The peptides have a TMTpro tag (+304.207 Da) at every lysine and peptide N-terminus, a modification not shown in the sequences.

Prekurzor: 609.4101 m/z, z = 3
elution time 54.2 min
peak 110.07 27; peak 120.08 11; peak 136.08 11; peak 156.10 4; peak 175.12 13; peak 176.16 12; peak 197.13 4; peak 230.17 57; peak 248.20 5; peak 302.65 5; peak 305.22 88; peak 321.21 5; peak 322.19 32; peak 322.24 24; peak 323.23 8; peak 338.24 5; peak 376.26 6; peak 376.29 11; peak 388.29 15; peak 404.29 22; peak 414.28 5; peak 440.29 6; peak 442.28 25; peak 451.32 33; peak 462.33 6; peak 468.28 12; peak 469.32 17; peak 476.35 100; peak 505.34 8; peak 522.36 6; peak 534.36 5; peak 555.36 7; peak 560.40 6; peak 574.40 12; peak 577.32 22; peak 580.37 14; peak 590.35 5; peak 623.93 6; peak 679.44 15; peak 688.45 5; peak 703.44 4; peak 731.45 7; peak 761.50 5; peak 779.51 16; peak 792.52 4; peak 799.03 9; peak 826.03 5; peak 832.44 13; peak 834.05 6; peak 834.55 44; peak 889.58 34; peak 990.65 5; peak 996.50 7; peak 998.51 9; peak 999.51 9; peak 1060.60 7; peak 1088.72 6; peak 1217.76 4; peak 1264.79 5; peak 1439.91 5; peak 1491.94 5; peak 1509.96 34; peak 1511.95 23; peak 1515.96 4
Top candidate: VTKPIVEK
Conf.: very strong, 99%
Alternative assignments: none
Modifications: only the fixed ones | Chemical formula: C66[13C]21H151N13[15N]6O21 | Monoisotopic mass: 1825.1859 Da | Precursor error: +12.4 ppm | Intensity explained: 28% | From protein: Sodium channel protein type 1 subunit alpha (Scn1a, A2APX8) | Position in protein: 1989-1996 | Observed mass: 1825.208 Da | Order not shown by the fragments: none
Matched peaks: 451.32: y1 +K, 580.37: y2 +E, 679.44: y3 +V, 792.52: y4 +I, 889.58: y5 +P, 404.29: b1 +V, 505.34: b2 +T, 469.32: b3^2 +K, 574.40: b5^2 +PI, 623.93: b6^2 +V, 688.45: b7^2 +E, 376.29: a1, 305.22: whole tag

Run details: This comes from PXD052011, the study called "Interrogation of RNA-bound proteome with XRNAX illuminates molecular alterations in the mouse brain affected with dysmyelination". Taxonomy: Mus musculus. The sample: material: whole brain. Proteins were cut into peptides with trypsin. MS/MS on Q Exactive HF-X, fragmentation by HCD.